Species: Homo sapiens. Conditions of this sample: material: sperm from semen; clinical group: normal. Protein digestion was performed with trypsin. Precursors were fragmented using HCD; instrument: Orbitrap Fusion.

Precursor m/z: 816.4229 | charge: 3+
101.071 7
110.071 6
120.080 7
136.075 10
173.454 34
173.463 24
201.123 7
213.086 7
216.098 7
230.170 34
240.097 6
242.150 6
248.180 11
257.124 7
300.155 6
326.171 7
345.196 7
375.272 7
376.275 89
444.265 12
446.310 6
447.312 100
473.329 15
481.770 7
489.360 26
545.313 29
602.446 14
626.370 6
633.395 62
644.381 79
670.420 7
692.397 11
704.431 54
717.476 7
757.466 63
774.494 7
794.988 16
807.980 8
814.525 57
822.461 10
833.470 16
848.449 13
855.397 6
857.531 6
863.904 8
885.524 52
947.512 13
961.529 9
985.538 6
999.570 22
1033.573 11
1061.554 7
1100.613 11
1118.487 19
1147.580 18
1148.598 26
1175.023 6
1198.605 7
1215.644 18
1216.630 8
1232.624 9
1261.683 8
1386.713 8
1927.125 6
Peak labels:
ion	m/z
y1	376.28
y2	447.31
y3	633.40
y4	704.43
y5	833.47
y6	947.51
y7	1061.55
y9	1232.62
b1	345.20
b2	444.27
b3	545.31
b4	644.38
b5	757.47
b6	885.52
b7	999.57
b8	1100.61
b9	1215.64
b11	1386.71
b4-H2O	626.37
b9-NH3	1198.61
a6	857.53
internal-VT	201.12
internal-NT	216.10
internal-LQ	242.15
immonium Q	101.07
intact tag	230.17
Possible peptides:
#1 [TMT6plex]-DVTVLQNTDGNNNEAWAK[TMT6plex] (very strong, 99%)
Calculated monoisotopic mass: 2446.2494 Da
Protein: Lactotransferrin (LTF, P02788)
Position in protein: 566-583
Organism: Homo sapiens
Apparently also in the isolation window: [TMT6plex]-QFQSQLADLQQLPDILK[TMT6plex], charge 3, m/z 815.14; its peaks: y2 489.36, y3 602.45, y5 814.53, b5 848.45, b6 961.53